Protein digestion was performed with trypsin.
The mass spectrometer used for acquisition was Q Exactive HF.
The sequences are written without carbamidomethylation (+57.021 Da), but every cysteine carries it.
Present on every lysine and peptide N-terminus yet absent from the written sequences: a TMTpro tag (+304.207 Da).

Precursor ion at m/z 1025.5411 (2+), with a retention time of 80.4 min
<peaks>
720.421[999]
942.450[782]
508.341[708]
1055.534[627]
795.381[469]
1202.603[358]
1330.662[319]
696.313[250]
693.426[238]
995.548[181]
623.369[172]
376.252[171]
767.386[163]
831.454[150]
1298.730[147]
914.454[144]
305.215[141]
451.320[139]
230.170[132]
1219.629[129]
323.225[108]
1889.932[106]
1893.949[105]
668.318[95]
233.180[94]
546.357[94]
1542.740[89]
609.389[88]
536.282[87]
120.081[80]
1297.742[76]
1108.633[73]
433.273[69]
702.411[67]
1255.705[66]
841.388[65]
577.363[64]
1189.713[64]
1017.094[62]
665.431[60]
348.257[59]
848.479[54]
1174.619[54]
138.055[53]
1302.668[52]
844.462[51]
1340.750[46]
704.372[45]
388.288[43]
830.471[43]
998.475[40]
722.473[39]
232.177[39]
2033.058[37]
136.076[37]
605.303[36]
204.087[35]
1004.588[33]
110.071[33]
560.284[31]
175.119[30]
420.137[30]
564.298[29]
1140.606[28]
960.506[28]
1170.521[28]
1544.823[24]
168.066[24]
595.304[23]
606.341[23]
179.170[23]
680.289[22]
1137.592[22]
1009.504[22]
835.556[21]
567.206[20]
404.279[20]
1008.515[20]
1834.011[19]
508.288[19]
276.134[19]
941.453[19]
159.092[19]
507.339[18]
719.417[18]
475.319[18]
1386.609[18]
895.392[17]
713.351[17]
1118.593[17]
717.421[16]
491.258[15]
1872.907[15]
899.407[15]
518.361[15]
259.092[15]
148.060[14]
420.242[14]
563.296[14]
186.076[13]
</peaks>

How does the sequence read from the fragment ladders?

The precursor is at m/z 1025.5411, its charge is 2+, and its neutral mass is 2049.068 Da.

y ions read from the C-terminal end; the starting point is water plus a proton (19.018):
y1 451.320: +432.302 = K(+304.21)
y2 508.341: +57.021 = G
y3 623.369: +115.028 = maybe D
y4 720.421: +97.052 = P
y5 848.479: +128.058 = Q
y6 995.548: +147.069 = F
y7 1108.633: +113.085 = L/I
y8 1255.705: +147.072 = F
Intact peptide (MH+) less the final y ion: 794.37 = a gap, not read here

b series, read from the N-terminus, starting from a proton (1.007):
b1 376.252: +375.245 = A with the terminal +304.21
b2 536.282: +160.030 = C(+57.02)
b3 696.313: +160.031 = C(+57.02)
b4 795.381: +99.068 = V
b5 942.450: +147.069 = F
b6 1055.534: +113.084 = L/I
b7 1202.603: +147.069 = F
b8 1330.662: +128.059 = Q
b10 1542.740: +212.078 = a gap consistent with D + P
MH+ minus water minus the last b ion: 489.32 = a gap consistent with G + K(+304.21)

Reading, N- to C-terminus: ACCVFLFQP[gap 115.028]GK (unresolved stretches are given as masses). L is written for L/I.

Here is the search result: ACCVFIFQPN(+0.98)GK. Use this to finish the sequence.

115.028 = N(+0.98) (calculated 115.027)
Calculated mass 2049.067 Da; observed 2049.068 Da.

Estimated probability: 99%
Peak assignments: 120.081 = imm(F), 276.134 = internal FQ, 305.215 = tag ion, 348.257 = a1, 376.252 = b1, 420.137 = internal CCV, 451.320 = y1, 508.288 = a2, 508.341 = y2, 536.282 = b2, 567.206 = internal CCVF, 606.341 = y3-17, 623.369 = y3, 668.318 = a3, 696.313 = b3, 702.411 = y4-18, 720.421 = y4, 767.386 = a4, 795.381 = b4, 831.454 = y5-17, 848.479 = y5, 914.454 = a5, 942.450 = b5, 995.548 = y6, 1055.534 = b6, 1108.633 = y7, 1202.603 = b7, 1255.705 = y8, 1302.668 = a8, 1330.662 = b8, 1542.740 = b10